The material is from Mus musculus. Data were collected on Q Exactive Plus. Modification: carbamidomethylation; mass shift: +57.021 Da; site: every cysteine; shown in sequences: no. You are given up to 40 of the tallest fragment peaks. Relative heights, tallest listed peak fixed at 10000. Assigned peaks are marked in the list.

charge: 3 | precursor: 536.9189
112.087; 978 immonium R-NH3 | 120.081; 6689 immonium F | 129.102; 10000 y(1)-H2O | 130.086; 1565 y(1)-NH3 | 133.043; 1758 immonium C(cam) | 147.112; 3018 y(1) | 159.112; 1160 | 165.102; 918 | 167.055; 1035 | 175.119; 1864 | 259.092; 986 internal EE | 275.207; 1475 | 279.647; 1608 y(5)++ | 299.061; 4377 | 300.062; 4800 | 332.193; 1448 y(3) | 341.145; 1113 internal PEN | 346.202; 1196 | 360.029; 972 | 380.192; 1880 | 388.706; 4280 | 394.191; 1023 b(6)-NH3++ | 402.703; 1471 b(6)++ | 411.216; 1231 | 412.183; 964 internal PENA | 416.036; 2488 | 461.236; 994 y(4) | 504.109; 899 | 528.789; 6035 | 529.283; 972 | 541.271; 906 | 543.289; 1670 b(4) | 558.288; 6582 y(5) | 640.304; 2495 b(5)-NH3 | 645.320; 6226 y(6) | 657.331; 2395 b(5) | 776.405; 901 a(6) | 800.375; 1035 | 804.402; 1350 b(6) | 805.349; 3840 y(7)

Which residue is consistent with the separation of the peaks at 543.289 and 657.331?
It works out to 114.042, which fits asparagine (N) (residue mass 114.043).

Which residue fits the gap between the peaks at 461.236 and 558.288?
It works out to 97.052, which fits proline (P) (residue mass 97.053).

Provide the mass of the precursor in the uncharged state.
It is 1607.735 Da, since (m/z − 1.00728) × 3 gives that value.

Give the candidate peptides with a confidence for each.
{"RKEENFCSPENAK": "99%"}

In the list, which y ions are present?
y1, y3, y4, y5, y6 and y7.

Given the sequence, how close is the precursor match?
A theoretical m/z of 536.9193 puts the error at -0.8 ppm.